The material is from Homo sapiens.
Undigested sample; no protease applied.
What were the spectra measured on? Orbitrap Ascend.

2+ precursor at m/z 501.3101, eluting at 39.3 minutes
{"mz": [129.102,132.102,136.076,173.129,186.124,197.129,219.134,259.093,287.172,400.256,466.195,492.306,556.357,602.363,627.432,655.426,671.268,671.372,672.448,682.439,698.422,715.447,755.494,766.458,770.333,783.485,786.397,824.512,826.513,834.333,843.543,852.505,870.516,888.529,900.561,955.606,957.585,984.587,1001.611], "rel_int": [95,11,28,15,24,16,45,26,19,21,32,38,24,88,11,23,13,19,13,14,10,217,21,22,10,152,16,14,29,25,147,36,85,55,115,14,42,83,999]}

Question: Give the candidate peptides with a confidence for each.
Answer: TGKIRVQSL
Match probability: 0.99

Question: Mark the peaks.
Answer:
y1	132.102
internal-GK	186.124
y2	219.134
b3	287.172
b4	400.256
parent-H2O++	492.306
b5	556.357
y5	602.363
a6	627.432
b6	655.426
y6-NH3	698.422
y6	715.447
a7	755.494
b7-NH3	766.458
b7	783.485
y7-NH3	826.513
y7	843.543
b8-H2O	852.505
b8	870.516
y8	900.561
parent	1001.611

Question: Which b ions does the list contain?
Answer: b3, b4, b5, b6, b7 and b8.